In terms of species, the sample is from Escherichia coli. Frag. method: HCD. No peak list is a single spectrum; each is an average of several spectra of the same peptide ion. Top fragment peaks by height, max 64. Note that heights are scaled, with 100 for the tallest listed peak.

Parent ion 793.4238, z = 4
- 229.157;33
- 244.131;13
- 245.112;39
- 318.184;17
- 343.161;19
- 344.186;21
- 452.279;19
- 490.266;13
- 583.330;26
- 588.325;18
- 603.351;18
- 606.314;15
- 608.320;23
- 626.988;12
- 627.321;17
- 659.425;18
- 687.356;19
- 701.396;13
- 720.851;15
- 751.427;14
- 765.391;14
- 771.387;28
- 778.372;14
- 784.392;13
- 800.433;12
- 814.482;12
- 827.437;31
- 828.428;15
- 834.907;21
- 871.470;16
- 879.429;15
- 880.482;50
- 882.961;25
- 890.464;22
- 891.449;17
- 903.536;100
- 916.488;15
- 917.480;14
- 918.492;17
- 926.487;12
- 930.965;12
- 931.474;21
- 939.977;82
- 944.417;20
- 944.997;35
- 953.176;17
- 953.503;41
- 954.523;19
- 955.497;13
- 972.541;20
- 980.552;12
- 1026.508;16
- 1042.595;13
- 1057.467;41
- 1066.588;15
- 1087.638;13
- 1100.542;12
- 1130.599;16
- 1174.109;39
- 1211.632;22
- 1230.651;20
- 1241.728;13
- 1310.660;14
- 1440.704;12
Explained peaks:
343.161 int(LDN)
606.314 y10 2+
626.988 y16 3+
627.321 y16 3+ M+1
720.851 y12 2+
765.391 y6
778.372 y13 2+
834.907 y14 2+
879.429 y7
891.449 y15 2+
930.965 y16-H2O 2+
931.474 y16-NH3 2+
939.977 y16 2+
953.176 y26 3+
953.503 y26 3+ M+1
1026.508 y8
1211.632 y10
1440.704 y12
Best hit: SIIPPGTTLLAEVPLLDNN[Deamidated]GKFNGQYELR
Certainty: 80%
Next best: SIIPPGTTLLAEVPLLDN[Deamidated]NGKFNGQYELR 10%
Protein: Membrane-bound lytic murein transglycosylase A (mltA, P0A935)
Species: Escherichia coli